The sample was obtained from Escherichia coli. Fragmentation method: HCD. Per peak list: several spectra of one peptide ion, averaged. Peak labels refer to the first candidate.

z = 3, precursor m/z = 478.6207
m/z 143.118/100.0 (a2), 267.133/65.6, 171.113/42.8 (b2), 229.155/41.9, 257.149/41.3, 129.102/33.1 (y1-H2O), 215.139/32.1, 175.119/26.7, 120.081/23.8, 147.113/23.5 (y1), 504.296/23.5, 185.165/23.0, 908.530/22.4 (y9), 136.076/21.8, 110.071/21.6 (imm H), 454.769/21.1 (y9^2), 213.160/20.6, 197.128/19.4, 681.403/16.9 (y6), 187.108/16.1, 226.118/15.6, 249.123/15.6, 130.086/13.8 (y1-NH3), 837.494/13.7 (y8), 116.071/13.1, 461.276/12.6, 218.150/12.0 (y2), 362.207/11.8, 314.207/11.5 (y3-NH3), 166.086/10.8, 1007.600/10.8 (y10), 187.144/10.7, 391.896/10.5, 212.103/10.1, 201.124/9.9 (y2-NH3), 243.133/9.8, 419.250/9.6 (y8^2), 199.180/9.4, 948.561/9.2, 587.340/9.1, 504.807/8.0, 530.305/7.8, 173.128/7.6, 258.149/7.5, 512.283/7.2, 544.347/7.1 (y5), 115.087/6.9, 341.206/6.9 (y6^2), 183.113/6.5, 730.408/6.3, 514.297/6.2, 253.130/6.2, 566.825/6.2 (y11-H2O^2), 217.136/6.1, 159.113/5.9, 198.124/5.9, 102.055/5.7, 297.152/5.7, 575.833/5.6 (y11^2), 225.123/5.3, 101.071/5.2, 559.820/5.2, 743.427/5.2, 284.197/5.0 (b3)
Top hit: AVLE(+14.02)VAGVHNVLAK - very high
PTMs: methylation on E4
Protein match: Small ribosomal subunit protein uS5 (rpsE, P0A7W1)
Residues the ladder does not order: A1-V2, G7-V8, N10-L12